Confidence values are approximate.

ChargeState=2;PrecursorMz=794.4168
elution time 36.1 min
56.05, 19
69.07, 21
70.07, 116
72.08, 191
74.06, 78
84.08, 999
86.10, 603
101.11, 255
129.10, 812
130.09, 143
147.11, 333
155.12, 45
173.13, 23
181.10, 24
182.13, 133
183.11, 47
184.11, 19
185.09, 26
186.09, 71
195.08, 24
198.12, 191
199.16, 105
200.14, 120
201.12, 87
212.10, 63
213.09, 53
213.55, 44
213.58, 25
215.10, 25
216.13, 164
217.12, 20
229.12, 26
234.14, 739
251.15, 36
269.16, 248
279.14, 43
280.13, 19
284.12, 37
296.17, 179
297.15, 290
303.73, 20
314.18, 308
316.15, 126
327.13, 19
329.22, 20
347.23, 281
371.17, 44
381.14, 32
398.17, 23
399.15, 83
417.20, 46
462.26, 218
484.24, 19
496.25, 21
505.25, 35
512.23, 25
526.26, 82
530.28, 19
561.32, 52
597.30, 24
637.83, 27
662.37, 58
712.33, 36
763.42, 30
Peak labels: 70.07 -> immonium P, 72.08 -> immonium V, 74.06 -> immonium T, 84.08 -> immonium K-NH3, 86.10 -> immonium L/I, 101.11 -> a1, 129.10 -> y1-H2O, 130.09 -> y1-NH3, 147.11 -> y1, 173.13 -> int TV-CO, 182.13 -> b2-H2O, 183.11 -> b2-NH3, 184.11 -> int NP-CO, 185.09 -> int PD-CO, 186.09 -> int AN, 200.14 -> b2, 201.12 -> int TV, 212.10 -> int NP, 213.09 -> int PD, 215.10 -> int VD, 216.13 -> y2-H2O, 217.12 -> y2-NH3, 229.12 -> int DL, 234.14 -> y2, 284.12 -> int PDA, 296.17 -> b3-H2O, 297.15 -> b3-NH3, 314.18 -> b3, 316.15 -> int TVD, 327.13 -> int NPD, 329.22 -> y3-H2O, 347.23 -> y3, 398.17 -> int ANPD, 399.15 -> int PDAD, 417.20 -> int TTVD, 462.26 -> y4, 505.25 -> b10-H2O++, 526.26 -> b5, 561.32 -> y5, 597.30 -> b6, 637.83 -> y12++, 662.37 -> y6, 712.33 -> b7, 763.42 -> y7
Assignment: KANPDADLTTVDISK
Match probability: 99%
Lower-ranked matches: -
Modified residues: none; Elemental formula: C67H114N18O26; Explained intensity: 87%; Bonds covered: 12 of 14; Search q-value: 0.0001; Organism: Fructobacillus tropaeoli; Observed mass: 1586.819 Da

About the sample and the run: The biological material was derived from Fructobacillus tropaeoli. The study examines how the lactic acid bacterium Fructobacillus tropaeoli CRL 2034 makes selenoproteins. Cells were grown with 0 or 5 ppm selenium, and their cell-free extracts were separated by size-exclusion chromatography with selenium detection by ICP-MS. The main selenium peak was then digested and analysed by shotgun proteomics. Experimental condition: strain: CRL 2034; material: cell-free extract; medium: MRSf; time: 24 h growth; extract: size-exclusion chromatography selenium peak fraction, trypsin digest. Proteins were proteolysed with trypsin. Spectra were recorded on Q Exactive HF using HCD fragmentation.